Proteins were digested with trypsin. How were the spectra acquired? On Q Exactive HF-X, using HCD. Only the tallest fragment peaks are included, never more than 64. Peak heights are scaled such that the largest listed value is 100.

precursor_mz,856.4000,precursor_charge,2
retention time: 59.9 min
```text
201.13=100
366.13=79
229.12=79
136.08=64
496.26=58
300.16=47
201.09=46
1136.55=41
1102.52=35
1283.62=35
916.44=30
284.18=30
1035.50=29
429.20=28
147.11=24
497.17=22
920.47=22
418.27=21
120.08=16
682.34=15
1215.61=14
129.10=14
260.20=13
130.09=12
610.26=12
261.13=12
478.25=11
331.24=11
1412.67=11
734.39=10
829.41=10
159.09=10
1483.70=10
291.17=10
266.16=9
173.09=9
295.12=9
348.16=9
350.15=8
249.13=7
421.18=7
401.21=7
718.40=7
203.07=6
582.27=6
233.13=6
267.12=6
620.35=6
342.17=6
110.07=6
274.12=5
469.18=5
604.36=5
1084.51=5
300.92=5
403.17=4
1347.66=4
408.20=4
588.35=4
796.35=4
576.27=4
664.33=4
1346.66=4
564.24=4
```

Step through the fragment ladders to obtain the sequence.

Precursor m/z 856.4000 at 2+ works out to 1710.785 Da neutral mass.

y fragments, read from the C-terminus, starting with one water and one proton (19.018):
y1 147.11: +128.09 = K
y2 284.18: +137.07 = H
y4 496.26: +212.08 = a mass that would fit D + P
y5 682.34: +186.08 = W
y6 829.41: +147.07 = F
y7 916.44: +87.03 = S
y8 1102.52: +186.08 = W
y9 1215.61: +113.09 = L/I
Taking the last y ion from MH+ leaves 496.18 = residues left unassigned

b series (read from the N-terminus; start 1.007, a proton):
b2 203.07: +202.06 = a mass that would fit A + M, or C + V, or D + S
b3 366.13: +163.06 = Y
b4 497.17: +131.04 = M
b5 610.26: +113.09 = L/I
b6 796.35: +186.09 = W

Putting the steps together: {202.06}YMLWSFW{212.08}HK. This is not a full sequence. Read L as L or I.

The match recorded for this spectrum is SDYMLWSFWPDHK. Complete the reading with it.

The gap of 202.06 is SD, calculated 202.059.
The gap of 212.08 is PD, calculated 212.080.
Calculated mass 1710.750 Da; observed 1710.785 Da.

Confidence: probable
Matched peaks: 110.07 = H immonium; 120.08 = F immonium; 129.10 = y1-18; 130.09 = y1-17; 136.08 = Y immonium; 147.11 = y1; 159.09 = W immonium; 203.07 = b2; 266.16 = y2-18; 267.12 = internal YM-28; 274.12 = internal WS; 284.18 = y2; 295.12 = internal YM; 350.15 = internal PDH; 366.13 = b3; 408.20 = internal YML; 469.18 = a4; 478.25 = y4-18; 496.26 = y4; 497.17 = b4; 582.27 = a5; 610.26 = b5; 664.33 = y5-18; 682.34 = y5; 796.35 = b6; 829.41 = y6; 916.44 = y7; 1084.51 = y8-18; 1102.52 = y8; 1215.61 = y9